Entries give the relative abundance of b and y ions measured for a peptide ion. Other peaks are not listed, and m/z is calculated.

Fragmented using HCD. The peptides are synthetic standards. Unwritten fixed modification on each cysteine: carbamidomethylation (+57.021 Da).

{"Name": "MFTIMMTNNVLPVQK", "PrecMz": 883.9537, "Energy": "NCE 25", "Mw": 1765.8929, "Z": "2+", "msms": [[147.113, 3, "y1"], [275.171, 7, "y2"], [279.116, 5, "b2"], [374.240, 2, "y3"], [380.164, 12, "b3"], [471.293, 100, "y4"], [493.248, 6, "b4"], [572.313, 1, "y10²⁺"], [584.377, 17, "y5"], [624.288, 6, "b5"], [637.833, 2, "y11²⁺"], [683.445, 3, "y6"], [744.899, 1, "y13²⁺"], [755.329, 3, "b6"], [797.488, 4, "y7"], [911.531, 10, "y8"], [970.419, 1, "b8"], [1012.579, 20, "y9"], [1084.462, 3, "b9"], [1143.619, 23, "y10"], [1183.531, 12, "b10"], [1274.660, 23, "y11"], [1296.615, 8, "b11"], [1387.744, 4, "y12"], [1488.791, 3, "y13"]]}

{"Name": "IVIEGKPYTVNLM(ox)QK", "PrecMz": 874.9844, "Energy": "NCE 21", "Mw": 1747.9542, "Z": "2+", "msms": [[147.113, 3, "y1"], [213.160, 20, "b2"], [275.171, 6, "y2"], [326.244, 12, "b3"], [422.207, 6, "y3"], [455.286, 22, "b4"], [512.308, 15, "b5"], [535.291, 2, "y4"], [640.403, 42, "b6"], [647.845, 12, "y11²⁺"], [649.334, 11, "y5"], [664.385, 3, "b12²⁺"], [712.366, 16, "y12²⁺"], [748.402, 4, "y6"], [768.908, 38, "y13²⁺"], [801.932, 4, "b14²⁺"], [818.442, 6, "y14²⁺"], [849.450, 5, "y7"], [900.519, 5, "b8"], [1001.567, 2, "b9"], [1012.513, 2, "y8"], [1100.635, 6, "b10"], [1109.566, 100, "y9"], [1237.661, 4, "y10"], [1294.682, 12, "y11"], [1327.762, 4, "b12"], [1423.725, 5, "y12"], [1474.797, 3, "b13"], [1536.809, 3, "y13"]]}

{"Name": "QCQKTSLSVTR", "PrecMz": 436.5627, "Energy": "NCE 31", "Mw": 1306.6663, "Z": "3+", "msms": [[175.119, 10, "y1"], [188.121, 1, "y3²⁺"], [231.637, 2, "y4²⁺"], [276.167, 20, "y2"], [288.179, 1, "y5²⁺"], [289.096, 4, "b2"], [367.169, 1, "b6²⁺"], [375.235, 22, "y3"], [417.155, 2, "b3"], [446.267, 4, "y8²⁺"], [462.267, 100, "y4"], [510.296, 1, "y9²⁺"], [545.250, 1, "b4"], [575.351, 22, "y5"], [590.311, 5, "y10²⁺"], [662.383, 23, "y6"], [733.330, 1, "b6"], [763.431, 12, "y7"], [891.526, 2, "y8"]]}

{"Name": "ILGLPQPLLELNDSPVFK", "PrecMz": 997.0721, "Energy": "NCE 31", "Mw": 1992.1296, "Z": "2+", "msms": [[147.113, 8, "y1"], [227.175, 23, "b2"], [284.197, 100, "b3"], [294.181, 7, "y2"], [397.281, 11, "b4"], [490.302, 15, "y4"], [577.334, 14, "y5"], [622.392, 6, "b6"], [686.380, 17, "y12²⁺"], [798.935, 32, "y14²⁺"], [806.404, 8, "y7"], [832.529, 3, "b8"], [855.477, 6, "y15²⁺"], [919.488, 12, "y8"], [1048.531, 15, "y9"], [1161.615, 12, "y10"], [1371.752, 67, "y12"], [1499.810, 3, "y13"], [1596.863, 43, "y14"]]}

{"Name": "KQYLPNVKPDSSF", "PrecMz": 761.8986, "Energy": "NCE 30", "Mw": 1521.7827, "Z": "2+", "msms": [[166.086, 6, "y1"], [253.118, 5, "y2"], [257.161, 16, "b2"], [340.150, 4, "y3"], [420.224, 18, "b3"], [422.240, 5, "b7²⁺"], [455.177, 1, "y4"], [495.748, 5, "y9²⁺"], [533.308, 52, "b4"], [534.814, 2, "b9²⁺"], [552.230, 65, "y5"], [592.327, 7, "b10²⁺"], [630.361, 2, "b5"], [635.843, 2, "b11²⁺"], [679.359, 4, "b12²⁺"], [680.325, 35, "y6"], [697.851, 2, "y12²⁺"], [744.404, 6, "b6"], [779.393, 7, "y7"], [843.472, 22, "b7"], [893.436, 5, "y8"], [971.567, 23, "b8"], [990.489, 100, "y9"], [1103.573, 17, "y10"], [1183.647, 2, "b10"], [1266.636, 19, "y11"], [1394.695, 3, "y12"]]}

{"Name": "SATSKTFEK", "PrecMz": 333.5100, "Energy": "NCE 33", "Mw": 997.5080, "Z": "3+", "msms": [[147.113, 100, "y1"], [159.076, 40, "b2"], [276.155, 42, "y2"], [326.687, 5, "y5²⁺"], [370.203, 12, "y6²⁺"], [420.727, 11, "y7²⁺"], [423.224, 44, "y3"], [524.271, 82, "y4"], [652.366, 28, "y5"], [739.398, 29, "y6"]]}

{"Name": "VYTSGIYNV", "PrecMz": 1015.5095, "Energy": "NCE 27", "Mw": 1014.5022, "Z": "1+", "msms": [[232.129, 15, "y2"], [263.139, 12, "b2"], [364.187, 11, "b3"], [395.193, 31, "y3"], [451.219, 2, "b4"], [508.240, 47, "b5"], [565.298, 7, "y5"], [621.324, 100, "b6"], [652.330, 15, "y6"], [753.378, 24, "y7"], [784.388, 39, "b7"], [898.430, 25, "b8"], [916.441, 5, "y8"]]}

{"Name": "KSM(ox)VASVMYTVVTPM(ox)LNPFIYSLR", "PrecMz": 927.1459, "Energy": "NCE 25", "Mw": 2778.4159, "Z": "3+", "msms": [[175.119, 6, "y1"], [375.235, 8, "y3"], [507.243, 8, "b9²⁺"], [533.275, 5, "b5"], [538.298, 15, "y4"], [557.767, 19, "b10²⁺"], [607.301, 9, "b11²⁺"], [656.836, 5, "b12²⁺"], [683.863, 100, "y11²⁺"], [707.359, 33, "b13²⁺"], [719.376, 11, "b7"], [734.387, 32, "y12²⁺"], [850.416, 10, "b8"], [895.504, 36, "y7"], [1009.547, 19, "y8"], [1013.479, 8, "b9"], [1114.527, 11, "b10"], [1122.631, 6, "y9"], [1213.596, 17, "b11"], [1312.664, 17, "b12"], [1366.719, 83, "y11"], [1413.712, 25, "b13"], [1467.766, 20, "y12"]]}

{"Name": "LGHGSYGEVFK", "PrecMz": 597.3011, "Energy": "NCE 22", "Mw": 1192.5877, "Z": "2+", "msms": [[147.113, 5, "y1"], [290.160, 2, "y5²⁺"], [294.181, 7, "y2"], [308.172, 19, "b3"], [365.193, 6, "b4"], [393.250, 3, "y3"], [512.248, 100, "y9²⁺"], [540.759, 31, "y10²⁺"], [579.314, 4, "y5"], [742.377, 4, "y6"], [801.353, 4, "b8"], [829.409, 6, "y7"], [886.430, 25, "y8"], [900.421, 8, "b9"], [1047.489, 6, "b10"]]}